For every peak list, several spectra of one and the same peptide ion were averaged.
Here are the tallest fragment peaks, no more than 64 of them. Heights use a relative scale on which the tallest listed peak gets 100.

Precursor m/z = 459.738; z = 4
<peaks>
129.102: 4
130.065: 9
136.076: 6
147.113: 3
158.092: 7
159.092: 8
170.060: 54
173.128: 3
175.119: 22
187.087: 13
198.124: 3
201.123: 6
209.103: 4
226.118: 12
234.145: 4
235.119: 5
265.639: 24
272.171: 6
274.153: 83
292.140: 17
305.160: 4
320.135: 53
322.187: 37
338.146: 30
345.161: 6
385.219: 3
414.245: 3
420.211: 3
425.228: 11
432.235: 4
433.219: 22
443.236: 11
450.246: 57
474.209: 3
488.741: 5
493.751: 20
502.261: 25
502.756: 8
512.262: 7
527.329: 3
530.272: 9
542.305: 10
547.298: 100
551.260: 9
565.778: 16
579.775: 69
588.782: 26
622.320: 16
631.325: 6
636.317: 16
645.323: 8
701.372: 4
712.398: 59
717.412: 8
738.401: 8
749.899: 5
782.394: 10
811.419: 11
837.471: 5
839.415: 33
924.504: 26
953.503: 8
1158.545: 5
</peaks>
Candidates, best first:
- EAHPGGWLRN[Deamidated]GIPQFR | near certain, 99%
Modified residues: deamidation on N10
Theoretical neutral mass: 1834.9227 Da
Share of listed intensity explained: 63%
Protein: NAD-dependent dihydropyrimidine dehydrogenase subunit PreT (preT, P76440)
Location: 156-171
Organism: Escherichia coli
Fragment annotation:
ion	m/z
y1-NH3	158.092
immonium W	159.092
y1	175.119
int. PQ-CO	198.124
int. AH	209.103
int. PQ	226.118
int. HP	235.119
y4-NH3 2+	265.639
y4 2+	274.153
int. HPG	292.140
y2-NH3	305.160
b3-H2O	320.135
y2	322.187
b3	338.146
int. LRN[Deamidated]	385.219
y3-H2O	432.235
y3-NH3	433.219
y3	450.246
b5-H2O	474.209
b9-H2O 2+	493.751
b9 2+	502.756
y4-NH3	530.272
y4	547.298
b10-H2O 2+	551.260
b11-H2O 2+	579.775
b11 2+	588.782
b12-H2O 2+	636.317
b12 2+	645.323
y12 2+	701.372
y13 2+	749.899
b11-H2O	1158.545

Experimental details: This one is from Escherichia coli. Peptides were fragmented with HCD.